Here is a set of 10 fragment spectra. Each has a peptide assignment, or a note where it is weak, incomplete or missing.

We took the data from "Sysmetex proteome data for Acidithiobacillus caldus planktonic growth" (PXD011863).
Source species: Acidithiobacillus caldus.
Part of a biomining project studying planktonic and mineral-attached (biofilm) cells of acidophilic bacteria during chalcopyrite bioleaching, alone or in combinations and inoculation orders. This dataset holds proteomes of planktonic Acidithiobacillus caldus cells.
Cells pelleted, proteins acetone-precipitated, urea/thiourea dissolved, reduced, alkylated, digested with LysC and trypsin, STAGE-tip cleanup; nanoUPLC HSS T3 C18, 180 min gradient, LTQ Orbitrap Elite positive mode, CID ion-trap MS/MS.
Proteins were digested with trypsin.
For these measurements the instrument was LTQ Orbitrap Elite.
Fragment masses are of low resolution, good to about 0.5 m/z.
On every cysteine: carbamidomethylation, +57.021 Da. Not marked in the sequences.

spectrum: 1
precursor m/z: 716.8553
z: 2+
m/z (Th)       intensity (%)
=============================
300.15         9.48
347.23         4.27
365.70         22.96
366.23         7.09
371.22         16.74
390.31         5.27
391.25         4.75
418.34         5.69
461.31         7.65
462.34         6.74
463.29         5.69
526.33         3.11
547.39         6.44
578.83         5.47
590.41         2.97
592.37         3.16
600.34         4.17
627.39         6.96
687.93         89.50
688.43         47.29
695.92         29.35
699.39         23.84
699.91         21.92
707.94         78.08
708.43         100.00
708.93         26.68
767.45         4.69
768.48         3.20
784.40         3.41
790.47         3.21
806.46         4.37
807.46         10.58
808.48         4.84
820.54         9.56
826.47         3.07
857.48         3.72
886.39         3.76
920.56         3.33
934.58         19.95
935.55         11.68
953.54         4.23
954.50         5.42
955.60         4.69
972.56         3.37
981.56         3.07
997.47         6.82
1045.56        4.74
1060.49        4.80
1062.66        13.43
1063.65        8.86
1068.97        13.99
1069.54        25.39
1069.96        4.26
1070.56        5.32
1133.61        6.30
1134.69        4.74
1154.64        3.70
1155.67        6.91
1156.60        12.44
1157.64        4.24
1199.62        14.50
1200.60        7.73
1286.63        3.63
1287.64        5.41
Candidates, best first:
- [Carbamyl]-ANAAQNTATEALSK (prob. 85%)
- other (prob. 15%)
Modifications: carbamylation on the N-terminus; Mass error: +0.5 ppm; Share of listed intensity explained: 33%; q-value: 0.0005; Species: Acidithiobacillus caldus
Fragment annotation:
300.15	b3+
347.23	y3+
371.22	b4+
418.34	y4+
547.39	y5+
707.94	prec-H2O++
767.45	b8-H2O+
820.54	y8+
886.39	b9+
934.58	y9+
935.55	y9+ isotope
997.47	b10-H2O+
1045.56	y10-NH3+
1062.66	y10+
1063.65	y10+ isotope
1069.54	b11-NH3+
1133.61	y11+
1134.69	y11+ isotope
1199.62	b12+
1200.60	b12+ isotope
1286.63	b13+

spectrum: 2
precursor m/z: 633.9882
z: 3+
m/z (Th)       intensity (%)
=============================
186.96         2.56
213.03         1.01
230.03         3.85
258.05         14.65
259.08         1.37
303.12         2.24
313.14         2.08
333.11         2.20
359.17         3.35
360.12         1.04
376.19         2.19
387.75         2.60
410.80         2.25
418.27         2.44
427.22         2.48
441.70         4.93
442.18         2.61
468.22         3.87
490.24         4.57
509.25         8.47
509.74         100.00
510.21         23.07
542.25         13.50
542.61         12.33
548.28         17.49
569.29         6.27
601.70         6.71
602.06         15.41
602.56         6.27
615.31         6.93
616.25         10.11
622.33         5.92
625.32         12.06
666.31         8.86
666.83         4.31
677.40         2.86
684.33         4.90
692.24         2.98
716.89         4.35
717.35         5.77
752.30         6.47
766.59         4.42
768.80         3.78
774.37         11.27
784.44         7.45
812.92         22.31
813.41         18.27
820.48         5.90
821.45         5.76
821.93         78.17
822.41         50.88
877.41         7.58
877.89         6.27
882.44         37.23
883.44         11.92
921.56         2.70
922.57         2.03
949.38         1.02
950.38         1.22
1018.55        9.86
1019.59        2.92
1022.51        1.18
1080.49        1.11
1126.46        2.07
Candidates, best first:
- AWPLTDPTPFGAQ[Deamidated]VDGVK (prob. 98%)
Modifications: deamidation on Q13; Mass error: +0.7 ppm; Share of listed intensity explained: 55%; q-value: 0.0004; Species: Acidithiobacillus caldus
Fragment annotation:
230.03	a2+
258.05	b2+
303.12	y3+
359.17	y7++
387.75	y8++
418.27	y4+
468.22	b4+
490.24	b9++
509.74	y10++
569.29	b5+
666.31	y13++ or b6-H2O+
684.33	b6+
716.89	y14++
717.35	y7+
774.37	y8+
812.92	y16-H2O++
821.93	y16++
877.41	b17++
882.44	b8+
883.44	b8+ isotope
921.56	y9+
922.57	y9+ isotope
1018.55	y10+
1019.59	y10+ isotope
1126.46	b10+

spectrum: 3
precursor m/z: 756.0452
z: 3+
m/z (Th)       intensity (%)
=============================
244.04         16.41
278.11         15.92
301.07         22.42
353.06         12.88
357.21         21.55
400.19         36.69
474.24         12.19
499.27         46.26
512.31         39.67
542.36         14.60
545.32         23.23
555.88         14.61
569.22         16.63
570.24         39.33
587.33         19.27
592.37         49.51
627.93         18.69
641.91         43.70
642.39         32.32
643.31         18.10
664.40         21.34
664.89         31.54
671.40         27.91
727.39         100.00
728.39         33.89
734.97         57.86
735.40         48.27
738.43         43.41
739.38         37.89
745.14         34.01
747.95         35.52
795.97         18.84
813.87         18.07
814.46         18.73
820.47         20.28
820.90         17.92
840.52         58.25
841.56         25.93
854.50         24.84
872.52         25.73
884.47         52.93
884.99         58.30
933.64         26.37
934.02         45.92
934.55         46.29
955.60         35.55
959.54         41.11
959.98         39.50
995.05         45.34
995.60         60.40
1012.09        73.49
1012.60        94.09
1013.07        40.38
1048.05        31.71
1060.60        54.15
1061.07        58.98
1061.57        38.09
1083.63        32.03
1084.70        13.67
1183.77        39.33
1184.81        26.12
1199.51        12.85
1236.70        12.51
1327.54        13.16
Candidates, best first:
- [Carbamyl]-EQVVQNLVNMEVLSQYAMK (prob. 90%)
Modifications: carbamylation on the N-terminus; Mass error: +0.2 ppm; Share of listed intensity explained: 33%; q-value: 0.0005; Species: Acidithiobacillus caldus
Fragment annotation:
278.11	y2+
301.07	b2+
400.19	b3+
499.27	b4+
512.31	y4+
664.40	b11++
727.39	y6+
728.39	y6+ isotope
813.87	b14++
820.47	y14++
840.52	y7+
841.56	y7+ isotope
854.50	b7+
884.47	y15++
934.02	y16++
959.54	b16++
995.05	b17++
1060.60	b18++
1199.51	y10+
1327.54	b11+

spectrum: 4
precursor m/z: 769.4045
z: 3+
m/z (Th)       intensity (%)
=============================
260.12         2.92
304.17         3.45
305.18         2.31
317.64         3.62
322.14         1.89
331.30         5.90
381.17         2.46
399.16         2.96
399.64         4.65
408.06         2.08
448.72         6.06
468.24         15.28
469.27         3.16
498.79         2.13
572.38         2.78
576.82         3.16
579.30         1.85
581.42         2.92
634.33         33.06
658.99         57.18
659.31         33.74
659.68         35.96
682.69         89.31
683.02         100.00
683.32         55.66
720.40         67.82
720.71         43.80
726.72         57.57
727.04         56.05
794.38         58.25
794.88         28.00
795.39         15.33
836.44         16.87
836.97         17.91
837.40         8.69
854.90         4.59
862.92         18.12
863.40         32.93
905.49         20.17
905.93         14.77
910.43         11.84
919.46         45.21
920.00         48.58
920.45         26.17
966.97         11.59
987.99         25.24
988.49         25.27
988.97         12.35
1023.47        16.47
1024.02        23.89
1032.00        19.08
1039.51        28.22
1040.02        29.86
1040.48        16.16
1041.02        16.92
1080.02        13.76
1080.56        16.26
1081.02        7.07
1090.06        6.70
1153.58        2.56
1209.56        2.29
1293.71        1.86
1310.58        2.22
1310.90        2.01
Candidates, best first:
- ARPGHDYVVTGYRDHIHAIK as its M+1 isotope (prob. 99%)
Modifications: none; Share of listed intensity explained: 41%; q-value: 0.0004; Species: Acidithiobacillus caldus
Fragment annotation:
317.64	b6++
331.30	y3+
399.16	b7++
448.72	b8++
468.24	y4+
469.27	y4+ isotope
576.82	y9++
581.42	y5+
634.33	b6+
658.99	b12++
683.02	b18+++
720.40	b19+++
794.38	b14++
836.44	y14++
863.40	b15++
910.43	b16-H2O++
919.46	b16++
988.49	b17++
1023.47	b18++
1040.02	y18++
1080.02	b19++
1153.58	b11+
1209.56	y10+
1310.58	y11+

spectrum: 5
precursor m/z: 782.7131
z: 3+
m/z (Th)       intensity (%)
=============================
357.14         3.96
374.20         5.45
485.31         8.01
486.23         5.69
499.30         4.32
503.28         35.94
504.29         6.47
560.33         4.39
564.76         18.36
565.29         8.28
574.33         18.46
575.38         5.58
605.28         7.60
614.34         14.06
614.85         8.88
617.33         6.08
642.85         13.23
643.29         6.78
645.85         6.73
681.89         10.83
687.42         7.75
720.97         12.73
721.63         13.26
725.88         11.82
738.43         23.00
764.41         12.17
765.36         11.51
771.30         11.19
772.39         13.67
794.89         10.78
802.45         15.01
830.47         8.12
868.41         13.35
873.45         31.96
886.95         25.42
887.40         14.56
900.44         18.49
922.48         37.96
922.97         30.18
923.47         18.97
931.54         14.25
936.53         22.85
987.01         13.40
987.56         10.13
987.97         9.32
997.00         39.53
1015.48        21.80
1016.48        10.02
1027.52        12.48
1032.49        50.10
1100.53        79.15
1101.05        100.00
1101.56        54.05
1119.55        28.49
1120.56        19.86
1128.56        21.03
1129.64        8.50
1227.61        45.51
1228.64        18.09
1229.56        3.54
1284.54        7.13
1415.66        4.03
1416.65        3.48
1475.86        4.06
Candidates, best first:
- [Carbamyl]-ATEAREAGADLVGMEDLAEQVK (prob. 70%)
- other (prob. 30%)
Fragment annotation:
357.14	y3-NH3+
374.20	y3+
485.31	y4-H2O+
503.28	y4+
504.29	y4+ isotope
560.33	y10++
564.76	b11++
574.33	y5+
575.38	y5+ isotope
605.28	b12-H2O++
614.34	b12++
642.85	b13++
687.42	y6+
772.39	b7+
802.45	y7+
830.47	b16++
886.95	b17++
900.44	b9+
922.48	b18++
931.54	y8+
987.01	b19++
1015.48	b10+
1016.48	b10+ isotope
1100.53	b21++
1119.55	y10+
1120.56	y10+ isotope
1128.56	b11+
1129.64	b11+ isotope
1227.61	b12+
1228.64	b12+ isotope
1284.54	b13+
1415.66	b14+
1416.65	b14+ isotope

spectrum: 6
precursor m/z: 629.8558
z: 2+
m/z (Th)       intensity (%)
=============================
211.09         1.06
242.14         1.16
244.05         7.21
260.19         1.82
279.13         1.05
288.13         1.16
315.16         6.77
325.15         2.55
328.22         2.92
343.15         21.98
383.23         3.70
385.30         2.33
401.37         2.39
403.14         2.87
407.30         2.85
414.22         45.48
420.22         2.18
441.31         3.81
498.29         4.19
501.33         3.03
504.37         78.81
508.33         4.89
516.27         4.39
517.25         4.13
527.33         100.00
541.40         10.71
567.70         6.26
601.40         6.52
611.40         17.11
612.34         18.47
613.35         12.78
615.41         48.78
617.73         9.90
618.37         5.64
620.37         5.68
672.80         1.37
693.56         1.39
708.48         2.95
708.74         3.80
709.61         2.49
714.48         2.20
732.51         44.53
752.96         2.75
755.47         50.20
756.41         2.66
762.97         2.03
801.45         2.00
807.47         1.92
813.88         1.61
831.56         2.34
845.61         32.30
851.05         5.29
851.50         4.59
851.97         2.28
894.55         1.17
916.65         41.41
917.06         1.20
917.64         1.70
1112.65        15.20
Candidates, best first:
- [Carbamyl]-EAVALVEPFLK (prob. 90%)
Modifications: carbamylation on the N-terminus; Mass error: +0.1 ppm; Share of listed intensity explained: 67%; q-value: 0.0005; Species: Acidithiobacillus caldus
Fragment annotation:
244.05	b2+
315.16	a3+
325.15	b3-H2O+
343.15	b3+
407.30	y3+
414.22	b4+
504.37	y4+
508.33	y9++
527.33	b5+
714.48	y6-H2O+
732.51	y6+
755.47	b7+
756.41	b7+ isotope
845.61	y7+
916.65	y8+
1112.65	b10+

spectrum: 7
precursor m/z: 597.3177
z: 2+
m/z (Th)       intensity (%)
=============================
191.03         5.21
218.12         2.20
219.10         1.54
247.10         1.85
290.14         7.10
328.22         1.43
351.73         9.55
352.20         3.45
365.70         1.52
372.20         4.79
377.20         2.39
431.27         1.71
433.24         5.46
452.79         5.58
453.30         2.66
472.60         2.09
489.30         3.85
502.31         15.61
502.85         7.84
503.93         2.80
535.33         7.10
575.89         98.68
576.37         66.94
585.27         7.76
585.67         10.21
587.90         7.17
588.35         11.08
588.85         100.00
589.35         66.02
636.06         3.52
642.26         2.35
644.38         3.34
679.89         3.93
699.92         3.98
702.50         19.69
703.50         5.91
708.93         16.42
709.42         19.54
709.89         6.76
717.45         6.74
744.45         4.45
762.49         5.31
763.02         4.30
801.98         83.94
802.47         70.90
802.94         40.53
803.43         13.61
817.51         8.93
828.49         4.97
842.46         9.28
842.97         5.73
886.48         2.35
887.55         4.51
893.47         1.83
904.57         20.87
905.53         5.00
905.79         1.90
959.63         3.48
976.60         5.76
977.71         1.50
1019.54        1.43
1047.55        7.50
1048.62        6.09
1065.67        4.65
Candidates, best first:
- [Carbamyl]-FVSDLRSQAK (prob. 80%)
- other (prob. 20%)
Fragment annotation:
191.03	b1+
218.12	y2+
290.14	b2+
328.22	y3-H2O+
351.73	y6++
377.20	b3+
433.24	y4+
452.79	y8++
502.31	y9++
588.35	prec-H2O++
589.35	y5+
702.50	y6+
703.50	y6+ isotope
744.45	b6-NH3+
817.51	y7+
886.48	y8-H2O+
887.55	y8-NH3+
904.57	y8+
905.53	y8+ isotope
976.60	b8+
977.71	b8+ isotope
1047.55	b9+
1048.62	b9+ isotope

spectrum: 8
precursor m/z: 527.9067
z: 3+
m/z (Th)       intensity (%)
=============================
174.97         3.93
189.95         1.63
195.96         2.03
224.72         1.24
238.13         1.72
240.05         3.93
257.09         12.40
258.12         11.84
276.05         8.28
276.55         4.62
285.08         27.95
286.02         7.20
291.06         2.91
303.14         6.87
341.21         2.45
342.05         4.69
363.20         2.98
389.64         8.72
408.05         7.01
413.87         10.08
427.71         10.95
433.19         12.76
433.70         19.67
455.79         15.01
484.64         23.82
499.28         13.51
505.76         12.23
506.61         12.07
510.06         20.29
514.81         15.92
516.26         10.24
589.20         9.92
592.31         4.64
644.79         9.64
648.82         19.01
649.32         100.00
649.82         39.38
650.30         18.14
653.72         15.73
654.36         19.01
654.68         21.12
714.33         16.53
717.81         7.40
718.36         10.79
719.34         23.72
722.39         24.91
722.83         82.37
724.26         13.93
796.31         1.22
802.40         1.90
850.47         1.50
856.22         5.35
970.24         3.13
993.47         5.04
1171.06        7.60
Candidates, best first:
- HFGGSQGGHGASPQ[Deamidated]EK (prob. 95%)
Modifications: deamidation on Q14; Mass error: +0.9 ppm; Share of listed intensity explained: 45%; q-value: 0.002
Fragment annotation:
257.09	a2+
276.05	y2+
285.08	b2+
342.05	b3+
427.71	y8++
433.19	b9++
484.64	y10++
589.20	y5+
592.31	y12++
644.79	b14-H2O++
649.32	y14++
653.72	b14++
718.36	b15++
722.83	y15++
993.47	b11+

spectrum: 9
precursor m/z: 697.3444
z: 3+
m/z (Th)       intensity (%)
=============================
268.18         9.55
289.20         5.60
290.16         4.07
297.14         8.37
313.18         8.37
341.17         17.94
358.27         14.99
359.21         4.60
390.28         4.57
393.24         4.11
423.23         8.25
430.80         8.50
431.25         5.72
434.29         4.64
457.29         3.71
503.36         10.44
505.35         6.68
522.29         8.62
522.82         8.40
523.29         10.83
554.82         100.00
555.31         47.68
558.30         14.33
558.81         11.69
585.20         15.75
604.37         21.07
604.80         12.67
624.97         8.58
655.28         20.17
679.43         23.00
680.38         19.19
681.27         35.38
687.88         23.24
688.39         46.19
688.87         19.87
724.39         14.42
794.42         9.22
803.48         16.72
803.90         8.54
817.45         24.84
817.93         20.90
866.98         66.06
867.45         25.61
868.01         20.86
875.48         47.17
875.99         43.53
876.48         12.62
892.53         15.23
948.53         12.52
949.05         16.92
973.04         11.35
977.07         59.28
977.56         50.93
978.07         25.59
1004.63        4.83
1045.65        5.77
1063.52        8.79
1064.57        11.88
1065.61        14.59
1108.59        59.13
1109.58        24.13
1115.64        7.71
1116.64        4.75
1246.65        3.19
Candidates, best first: unassigned

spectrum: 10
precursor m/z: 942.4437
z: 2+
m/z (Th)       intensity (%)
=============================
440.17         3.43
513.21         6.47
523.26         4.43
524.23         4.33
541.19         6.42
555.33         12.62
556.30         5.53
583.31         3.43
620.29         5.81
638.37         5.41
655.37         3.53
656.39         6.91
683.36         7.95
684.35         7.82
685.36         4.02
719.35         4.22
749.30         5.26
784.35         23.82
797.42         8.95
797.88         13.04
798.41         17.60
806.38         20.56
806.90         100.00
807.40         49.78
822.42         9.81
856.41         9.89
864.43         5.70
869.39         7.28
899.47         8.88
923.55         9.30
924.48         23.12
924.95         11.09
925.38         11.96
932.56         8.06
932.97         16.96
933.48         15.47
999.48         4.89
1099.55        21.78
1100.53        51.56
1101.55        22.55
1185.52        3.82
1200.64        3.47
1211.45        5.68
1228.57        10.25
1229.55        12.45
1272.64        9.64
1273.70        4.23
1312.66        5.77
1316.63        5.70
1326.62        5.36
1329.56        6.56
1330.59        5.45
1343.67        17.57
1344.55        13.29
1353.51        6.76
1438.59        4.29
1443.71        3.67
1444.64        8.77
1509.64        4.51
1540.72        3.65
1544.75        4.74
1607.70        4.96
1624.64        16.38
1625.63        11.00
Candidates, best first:
- VGDPATNEPFGDTHAN[Deamidated]LK (prob. 98%)
Modifications: deamidation on N16; Mass error: +1.7 ppm; Share of listed intensity explained: 53%; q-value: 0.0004; Species: Acidithiobacillus caldus
Fragment annotation:
440.17	b5+
513.21	a6+
523.26	b6-H2O+
541.19	b6+
583.31	y5+
638.37	b7-NH3+
655.37	b7+
684.35	y6+
685.36	y6+ isotope
749.30	y14-H2O++
784.35	b8+
797.88	y15-H2O++
806.90	y15++
856.41	y8+
869.39	b17++
933.48	prec-H2O++
1100.53	y10+
1101.55	y10+ isotope
1200.64	b12+
1229.55	y11+
1326.62	y12-NH3+
1343.67	y12+
1344.55	y12+ isotope
1438.59	b14+
1444.64	y13+
1509.64	b15+
1607.70	b16-NH3+
1624.64	b16+
1625.63	b16+ isotope